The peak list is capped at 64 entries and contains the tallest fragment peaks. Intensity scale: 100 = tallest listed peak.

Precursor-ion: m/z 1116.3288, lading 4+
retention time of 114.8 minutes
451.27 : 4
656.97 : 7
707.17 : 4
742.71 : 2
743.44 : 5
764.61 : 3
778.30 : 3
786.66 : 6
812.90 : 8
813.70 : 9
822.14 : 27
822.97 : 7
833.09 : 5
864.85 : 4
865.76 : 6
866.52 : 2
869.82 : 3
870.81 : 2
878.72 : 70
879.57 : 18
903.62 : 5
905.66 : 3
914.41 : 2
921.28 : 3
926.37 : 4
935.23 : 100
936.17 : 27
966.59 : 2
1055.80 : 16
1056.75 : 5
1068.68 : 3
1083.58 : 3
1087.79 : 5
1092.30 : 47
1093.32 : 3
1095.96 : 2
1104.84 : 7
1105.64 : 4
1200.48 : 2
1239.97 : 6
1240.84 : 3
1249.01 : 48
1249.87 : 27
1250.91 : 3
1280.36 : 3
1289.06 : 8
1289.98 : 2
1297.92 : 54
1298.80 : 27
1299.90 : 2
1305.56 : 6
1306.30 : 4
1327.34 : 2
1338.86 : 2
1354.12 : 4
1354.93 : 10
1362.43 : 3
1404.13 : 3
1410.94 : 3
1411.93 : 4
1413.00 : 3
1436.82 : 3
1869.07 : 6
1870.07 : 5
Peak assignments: 451.27: y1, 905.66: y10++, 1249.01: y17++, 1297.92: y18++, 1354.12: y19++, 966.59: b3, 656.97: b7++, 786.66: b10++, 878.72: b12++, 1869.07: b13, 935.23: b13++, 1327.34: b21++, 1055.80: y14-H3PO4++, 822.14: b11++ or y9++, 1289.06: y18-H2O++ or y18-NH3++, 1092.30: parent-H3PO4++++, 1870.07: b13 iso1
What it could be: {"(tmtpro)-NK(tmtpro)DSGSDTASAIIPSTTPSVDS(ph)DDESVVK(tmtpro)DK(tmtpro)": 0.60, "(tmtpro)-NK(tmtpro)DSGSDTASAIIPSTTPS(ph)VDSDDESVVK(tmtpro)DK(tmtpro)": 0.10, "(tmtpro)-NK(tmtpro)DSGSDTASAIIPSTTPSVDSDDES(ph)VVK(tmtpro)DK(tmtpro)": 0.10, "(tmtpro)-NK(tmtpro)DSGSDTASAIIPSTT(ph)PSVDSDDESVVK(tmtpro)DK(tmtpro)": 0.05}
The fragments leave the site open.
From protein: Rab11 family-interacting protein 1 (RAB11FIP1, Q6WKZ4) | Position in protein: 181-211 | Organism: Homo sapiens

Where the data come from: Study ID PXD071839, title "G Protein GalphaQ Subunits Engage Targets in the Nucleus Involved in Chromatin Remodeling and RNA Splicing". Species sampled: Homo sapiens. Recorded for this sample: strain: HEK293A; material: cells; extract: streptavidin pulldown of biotinylated proteins; multiplexed conditions: Galphaq(Q209L)-TurboID, Galphaq(wild type)-TurboID, TurboID-CaaX control. Digest: trypsin. Note that the data were acquired on Orbitrap Fusion with CID fragmentation. Expect fragment mass errors of up to 0.5 m/z.